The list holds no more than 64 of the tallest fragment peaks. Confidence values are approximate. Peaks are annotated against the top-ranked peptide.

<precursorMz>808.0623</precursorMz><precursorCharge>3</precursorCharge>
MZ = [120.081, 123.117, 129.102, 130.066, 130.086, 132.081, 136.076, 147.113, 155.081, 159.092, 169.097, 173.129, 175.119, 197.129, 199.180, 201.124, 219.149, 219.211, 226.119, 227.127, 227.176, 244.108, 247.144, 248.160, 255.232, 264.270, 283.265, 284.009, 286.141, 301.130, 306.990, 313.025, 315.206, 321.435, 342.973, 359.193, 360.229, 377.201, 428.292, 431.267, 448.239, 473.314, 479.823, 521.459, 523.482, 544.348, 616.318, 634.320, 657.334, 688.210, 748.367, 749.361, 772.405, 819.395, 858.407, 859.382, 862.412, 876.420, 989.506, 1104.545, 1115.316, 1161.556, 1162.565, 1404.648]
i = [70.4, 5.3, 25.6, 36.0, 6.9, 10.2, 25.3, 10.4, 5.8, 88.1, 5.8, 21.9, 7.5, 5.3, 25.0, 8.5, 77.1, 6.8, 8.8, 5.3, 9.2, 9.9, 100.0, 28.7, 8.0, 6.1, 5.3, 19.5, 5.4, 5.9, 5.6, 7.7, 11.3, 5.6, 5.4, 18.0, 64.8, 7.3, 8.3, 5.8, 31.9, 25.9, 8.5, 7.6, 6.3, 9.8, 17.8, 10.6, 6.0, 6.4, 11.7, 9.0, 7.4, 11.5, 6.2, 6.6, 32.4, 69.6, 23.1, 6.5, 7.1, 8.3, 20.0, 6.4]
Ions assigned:
| m/z | ion |
|---|---|
| 147.11 | y1 |
| 248.16 | y2 |
| 377.20 | y3 |
| 448.24 | y4 |
| 634.32 | y5 |
| 748.37 | y6 |
| 819.40 | y7 |
| 876.42 | y8 |
| 989.51 | y9 |
| 1104.55 | y10 |
| 1161.56 | y11 |
| 1404.65 | y13 |
| 247.14 | b2 |
| 360.23 | b3 |
| 473.31 | b4 |
| 129.10 | y1-H2O |
| 130.09 | y1-NH3 |
| 359.19 | y3-H2O |
| 616.32 | y5-H2O |
| 858.41 | y8-H2O |
| 859.38 | y8-NH3 |
| 219.15 | a2 |
| 199.18 | II-CO internal |
| 227.18 | II internal |
| 244.11 | GW internal |
| 286.14 | GDL internal |
| 301.13 | NW internal |
| 120.08 | F immonium |
| 159.09 | W immonium |
Shortlist:
- FVIILADDMGWGDLGANWAETK | secure
Backbone bonds with an ion: 15 of 21; Measured neutral mass: 2421.165 Da

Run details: The biological material was derived from Homo sapiens. Fragmentation | HCD.